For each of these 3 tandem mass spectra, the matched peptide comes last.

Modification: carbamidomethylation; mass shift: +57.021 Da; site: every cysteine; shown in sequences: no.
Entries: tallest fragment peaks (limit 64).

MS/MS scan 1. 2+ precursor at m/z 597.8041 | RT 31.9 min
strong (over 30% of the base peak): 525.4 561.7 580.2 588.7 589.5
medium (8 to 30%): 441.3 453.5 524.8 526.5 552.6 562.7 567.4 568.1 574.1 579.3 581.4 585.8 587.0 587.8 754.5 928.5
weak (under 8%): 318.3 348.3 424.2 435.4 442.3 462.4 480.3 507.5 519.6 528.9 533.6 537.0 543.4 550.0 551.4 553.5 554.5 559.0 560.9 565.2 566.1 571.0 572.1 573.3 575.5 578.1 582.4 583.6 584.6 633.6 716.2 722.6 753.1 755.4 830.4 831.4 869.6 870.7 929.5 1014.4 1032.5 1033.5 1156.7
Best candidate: R[+6.0201]YDFQNPSR[+6.0201]
Confidence in the match: 0.99
Theoretical neutral mass: 1193.5980 Da | Error: -3.7 ppm
Identified fragments:
ion	m/z
y3-NH3+	348.3
b3-NH3+	424.2
b3+	441.3
b3+ isotope	442.3
y4-NH3+	462.4
prec-H2O++	588.7
y6+	754.5
y6+ isotope	755.4
b6+	830.4
b6+ isotope	831.4
y7+	869.6
y7+ isotope	870.7
y8+	1032.5
y8+ isotope	1033.5

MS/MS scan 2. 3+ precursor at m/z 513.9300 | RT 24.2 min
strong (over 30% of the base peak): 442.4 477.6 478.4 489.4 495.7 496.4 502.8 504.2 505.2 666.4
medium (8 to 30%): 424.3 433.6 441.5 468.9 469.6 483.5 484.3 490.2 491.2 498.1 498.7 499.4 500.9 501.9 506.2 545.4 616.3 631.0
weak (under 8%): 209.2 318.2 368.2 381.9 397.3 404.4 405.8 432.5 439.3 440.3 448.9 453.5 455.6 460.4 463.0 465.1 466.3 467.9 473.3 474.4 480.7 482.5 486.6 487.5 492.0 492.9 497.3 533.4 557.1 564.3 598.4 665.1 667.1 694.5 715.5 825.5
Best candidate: AHAGQVTCVAASPHK[+6.0201]
Confidence in the match: 0.85
Theoretical neutral mass: 1538.7719 Da | Error: -2.4 ppm
Identified fragments:
ion	m/z
b2+	209.2
b5+	465.1
y4+	474.4
b10++	498.1
y5+	545.4
b6+	564.3
y6+	616.3
y12++	631.0
y13++	666.4
y7+	715.5
b8+	825.5

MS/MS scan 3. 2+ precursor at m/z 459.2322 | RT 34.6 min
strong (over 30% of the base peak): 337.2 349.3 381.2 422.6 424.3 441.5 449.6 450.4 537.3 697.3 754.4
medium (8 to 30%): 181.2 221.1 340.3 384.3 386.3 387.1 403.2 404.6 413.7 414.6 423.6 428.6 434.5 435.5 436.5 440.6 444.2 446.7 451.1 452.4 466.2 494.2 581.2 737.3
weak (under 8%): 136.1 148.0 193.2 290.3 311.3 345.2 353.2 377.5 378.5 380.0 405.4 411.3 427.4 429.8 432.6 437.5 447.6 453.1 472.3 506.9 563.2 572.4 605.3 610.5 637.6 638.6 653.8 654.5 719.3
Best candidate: YGCLSGVR[+6.0201]
Confidence in the match: 0.99
Theoretical neutral mass: 916.4532 Da | Error: -3.7 ppm
Identified fragments:
ion	m/z
y1+	181.2
a2+	193.2
b2+	221.1
y3+	337.2
y6++	349.3
a3+	353.2
b3+	381.2
y4+	424.3
prec-H2O++	450.4
a4+	466.2
b4+	494.2
y5+	537.3
b5-H2O+	563.2
b5+	581.2
y6+	697.3
b7-H2O+	719.3
b7+	737.3
y7+	754.4

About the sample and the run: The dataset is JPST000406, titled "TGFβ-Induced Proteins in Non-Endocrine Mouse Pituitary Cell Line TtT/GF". Source organism: Mus musculus. The study asks which proteins are induced by TGFβ in the mouse pituitary cell line TtT/GF, which has folliculostellate and pericyte-like properties. SILAC was used: vehicle-treated cells in light medium were mixed with heavy-labelled cells treated with TGFβ or with the TGFβ receptor I inhibitor SB431542, in three experiments, with fractionated samples measured twice. Sample details: strain: TtT/GF; material: cultured cells; silac mix: vehicle (light) and TGFβ (heavy); fraction: fraction 20. The proteins underwent trypsin digestion. For these measurements the instrument was LTQ Orbitrap. Low-resolution MS/MS; allow 0.5 m/z on fragment masses.